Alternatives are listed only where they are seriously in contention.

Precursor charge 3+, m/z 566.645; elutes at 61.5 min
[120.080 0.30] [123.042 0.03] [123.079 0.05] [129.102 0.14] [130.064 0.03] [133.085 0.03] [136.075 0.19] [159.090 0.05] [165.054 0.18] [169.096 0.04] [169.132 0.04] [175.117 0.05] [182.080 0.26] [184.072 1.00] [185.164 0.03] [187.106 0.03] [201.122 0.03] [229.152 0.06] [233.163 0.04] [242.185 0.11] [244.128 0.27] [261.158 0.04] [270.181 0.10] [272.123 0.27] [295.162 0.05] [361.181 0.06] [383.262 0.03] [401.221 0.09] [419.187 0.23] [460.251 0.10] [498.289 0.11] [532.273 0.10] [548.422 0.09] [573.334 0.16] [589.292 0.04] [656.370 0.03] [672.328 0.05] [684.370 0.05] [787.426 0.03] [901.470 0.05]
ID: (+57.02)-VLIDWINDVLVGER (likely)
Fragment assignments: 175.117 is y1; 361.181 is y3; 460.251 is y4; 573.334 is y5; 787.426 is y7; 901.470 is y8; 270.181 is b2; 383.262 is b3; 498.289 is b4; 684.370 is b5; 129.102 is a1; 242.185 is a2; 656.370 is a5; 159.090 is immonium W

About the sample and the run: Conditions of this sample: material: lung. The sample was digested using trypsin. The spectra were recorded with HCD fragmentation.